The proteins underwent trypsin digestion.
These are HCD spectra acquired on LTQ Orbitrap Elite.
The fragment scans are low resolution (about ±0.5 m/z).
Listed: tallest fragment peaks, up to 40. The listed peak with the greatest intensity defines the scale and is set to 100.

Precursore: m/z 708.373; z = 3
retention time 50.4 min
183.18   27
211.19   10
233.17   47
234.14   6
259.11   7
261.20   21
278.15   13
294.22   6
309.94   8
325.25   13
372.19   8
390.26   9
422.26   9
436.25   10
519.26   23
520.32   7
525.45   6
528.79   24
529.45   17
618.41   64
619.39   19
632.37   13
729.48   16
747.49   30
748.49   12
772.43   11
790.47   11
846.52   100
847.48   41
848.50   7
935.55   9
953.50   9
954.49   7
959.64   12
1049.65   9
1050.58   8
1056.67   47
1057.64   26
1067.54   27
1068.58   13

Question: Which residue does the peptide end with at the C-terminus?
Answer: Lysine (K)

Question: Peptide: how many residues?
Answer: Residue count: 18.

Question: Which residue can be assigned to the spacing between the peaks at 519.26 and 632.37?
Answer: Measured gap 113.11 versus residue mass 113.08: a match to leucine or isoleucine (L/I).

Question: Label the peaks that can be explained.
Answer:
294.22 y2 +FK
422.26 y3 +Q
618.41 y5 +PV
309.94 y5²⁺
747.49 y6 +E
846.52 y7 +V
959.64 y8 +I
1056.67 y9 +P
528.79 y9²⁺
261.20 b2 +FI
390.26 b3 +E
519.26 b4 +E
632.37 b5 +I
790.47 b7 +GT
953.50 b8 +Y
1067.54 b9 +N
729.48 y6-H2O
372.19 b3-H2O
772.43 b7-H2O
935.55 b8-H2O
525.45 b9-H2O²⁺
233.17 a2
520.32 b4 iso1
619.39 y5 iso1
748.49 y6 iso1
847.48 y7 iso1
954.49 b8 iso1
1057.64 y9 iso1
1068.58 b9 iso1

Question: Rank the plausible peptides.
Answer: FIEEIGTYNPIVEPVQFK
Posterior probability: 99%
Close rivals: none